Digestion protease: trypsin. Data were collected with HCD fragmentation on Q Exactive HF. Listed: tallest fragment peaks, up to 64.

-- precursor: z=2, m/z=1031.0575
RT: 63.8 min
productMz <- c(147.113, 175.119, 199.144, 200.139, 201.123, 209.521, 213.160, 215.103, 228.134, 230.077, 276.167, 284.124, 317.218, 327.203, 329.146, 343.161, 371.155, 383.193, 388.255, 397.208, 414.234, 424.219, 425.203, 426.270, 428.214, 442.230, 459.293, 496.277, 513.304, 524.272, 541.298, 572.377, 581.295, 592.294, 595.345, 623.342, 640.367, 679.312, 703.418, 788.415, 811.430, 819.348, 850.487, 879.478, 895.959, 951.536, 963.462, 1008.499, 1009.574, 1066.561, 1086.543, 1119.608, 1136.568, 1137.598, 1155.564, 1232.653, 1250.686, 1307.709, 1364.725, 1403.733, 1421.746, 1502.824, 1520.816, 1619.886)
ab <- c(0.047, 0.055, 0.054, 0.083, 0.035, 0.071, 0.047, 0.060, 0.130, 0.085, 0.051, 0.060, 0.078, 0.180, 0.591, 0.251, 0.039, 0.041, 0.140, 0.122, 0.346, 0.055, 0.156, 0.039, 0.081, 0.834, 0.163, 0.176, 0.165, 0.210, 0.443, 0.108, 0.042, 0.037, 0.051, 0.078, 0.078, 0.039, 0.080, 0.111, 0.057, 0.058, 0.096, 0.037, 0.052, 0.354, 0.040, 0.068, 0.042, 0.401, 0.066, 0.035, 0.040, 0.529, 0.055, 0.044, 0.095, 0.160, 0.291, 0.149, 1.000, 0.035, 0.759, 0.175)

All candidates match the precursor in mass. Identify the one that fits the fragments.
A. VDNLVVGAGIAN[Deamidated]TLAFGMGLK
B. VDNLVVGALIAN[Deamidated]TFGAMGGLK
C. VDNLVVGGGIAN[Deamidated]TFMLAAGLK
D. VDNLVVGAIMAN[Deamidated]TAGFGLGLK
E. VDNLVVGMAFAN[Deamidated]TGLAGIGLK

Option C: VDNLVVGGGIAN[Deamidated]TFMLAAGLK.

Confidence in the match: almost certain, 99%
Interpreted peaks: 147.113: y1, 199.144: VV internal, 200.139: NL-CO internal, 213.160: LV internal, 215.103: b2, 228.134: NL internal, 230.077: DN internal, 317.218: y3, 327.203: NLV internal, 329.146: b3, 343.161: DNL internal, 388.255: y4, 414.234: a4, 424.219: b4-H2O, 425.203: b4-NH3, 426.270: NLVV internal, 442.230: b4, 459.293: y5, 513.304: a5, 524.272: b5-NH3, 541.298: b5, 572.377: y6, 623.342: b6-NH3, 640.367: b6, 703.418: y7, 811.430: b9, 850.487: y8, 951.536: y9, 1066.561: y10, 1137.598: y11, 1250.686: y12, 1307.709: y13, 1364.725: y14, 1403.733: y15-H2O, 1421.746: y15, 1520.816: y16, 1619.886: y17